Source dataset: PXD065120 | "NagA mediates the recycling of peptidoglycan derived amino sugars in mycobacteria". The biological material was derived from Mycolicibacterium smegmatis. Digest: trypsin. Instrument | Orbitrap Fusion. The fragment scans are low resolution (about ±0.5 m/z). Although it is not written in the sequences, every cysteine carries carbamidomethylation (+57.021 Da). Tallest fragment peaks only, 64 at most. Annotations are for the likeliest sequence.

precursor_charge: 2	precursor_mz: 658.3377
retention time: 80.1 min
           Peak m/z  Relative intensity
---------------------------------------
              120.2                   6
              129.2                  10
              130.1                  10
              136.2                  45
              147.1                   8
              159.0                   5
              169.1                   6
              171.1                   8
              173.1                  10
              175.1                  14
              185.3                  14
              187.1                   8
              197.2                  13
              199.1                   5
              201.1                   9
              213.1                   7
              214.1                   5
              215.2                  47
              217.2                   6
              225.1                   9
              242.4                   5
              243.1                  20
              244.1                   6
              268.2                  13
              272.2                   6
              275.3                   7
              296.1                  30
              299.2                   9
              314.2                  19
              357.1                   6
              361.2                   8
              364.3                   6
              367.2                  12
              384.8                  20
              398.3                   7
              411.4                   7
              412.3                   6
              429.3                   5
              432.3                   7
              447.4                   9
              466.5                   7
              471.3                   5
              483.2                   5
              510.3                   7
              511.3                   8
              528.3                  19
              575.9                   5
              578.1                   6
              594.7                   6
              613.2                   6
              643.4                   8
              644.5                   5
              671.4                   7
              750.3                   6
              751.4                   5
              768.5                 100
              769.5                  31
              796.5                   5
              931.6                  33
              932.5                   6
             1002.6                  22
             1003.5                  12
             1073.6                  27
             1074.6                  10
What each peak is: 175.1 [y1]; 671.4 [y5]; 768.5 [y6]; 384.8 [y6^2]; 931.6 [y7]; 1002.6 [y8]; 1073.6 [y9]; 243.1 [b2]; 314.2 [b3]; 750.3 [y6-H2O]; 528.3 [y9-H2O^2]; 225.1 [b2-H2O]; 296.1 [b3-H2O]; 367.2 [b4-H2O]; 215.2 [a2]; 120.2 [immonium F]; 136.2 [immonium Y]; 769.5 [y6 13C]; 932.5 [y7 13C]; 1003.5 [y8 13C]; 1074.6 [y9 13C]
Sequence: ELAAYPTFTFR
Estimated probability: 99%
Molecular formula: C63H90N14O17 | Theoretical neutral mass: 1314.6608 Da | Precursor mass error: +0.0 ppm | Matched intensity: 61% | Bonds covered: 6 of 10 | Protein: FAD-dependent pyridine nucleotide-disulfide oxidoreductase (MSMEI_0652, I7FDY6) | Residues: 67-77 | Species: Mycolicibacterium smegmatis | Residues the ladder does not order: E1-L2, T7-F10